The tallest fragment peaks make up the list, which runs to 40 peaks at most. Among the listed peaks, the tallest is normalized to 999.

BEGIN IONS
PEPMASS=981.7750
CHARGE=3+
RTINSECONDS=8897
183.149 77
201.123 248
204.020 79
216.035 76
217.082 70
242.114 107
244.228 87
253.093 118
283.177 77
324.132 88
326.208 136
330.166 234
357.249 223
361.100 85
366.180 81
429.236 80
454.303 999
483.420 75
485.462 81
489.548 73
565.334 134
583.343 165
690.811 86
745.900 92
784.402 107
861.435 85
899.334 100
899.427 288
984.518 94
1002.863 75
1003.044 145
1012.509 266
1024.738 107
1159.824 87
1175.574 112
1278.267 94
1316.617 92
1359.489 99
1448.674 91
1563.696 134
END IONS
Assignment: SLEVFAHDIYGDTDPSGMM[Oxidation]YDEPPIK
How sure: 55%
Other contenders: SLEVFAHDIYGDTDPSGM[Oxidation]MYDEPPIK (confidence 45%)
The site of the modification is ambiguous.
Protein: Putative arsenical pump-driving ATPase (CT1945, Q46366)
Fragment assignments for the leading candidate: 201.123 is b(2)+; 217.082 is internal DT; 242.114 is internal PSG; 253.093 is internal HD; 324.132 is internal AHD; 330.166 is b(3)+; 357.249 is y(3)+; 366.180 is internal HDI; 429.236 is b(4)+; 454.303 is y(4)+; 565.334 is y(5)-H2O+; 583.343 is y(5)+; 690.811 is y(12)++; 784.402 is b(7)+; 861.435 is y(7)+; 899.427 is b(8)+; 984.518 is a(9)+; 1012.509 is b(9)+; 1175.574 is b(10)+; 1316.617 is y(12)-CH4SO+; 1448.674 is b(13)+; 1563.696 is b(14)+

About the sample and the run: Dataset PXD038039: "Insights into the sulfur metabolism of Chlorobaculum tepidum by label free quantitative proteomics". Organism(s): Chlorobaculum tepidum TLS. Proteins were cut into peptides with trypsin. Fragmentation used: HCD.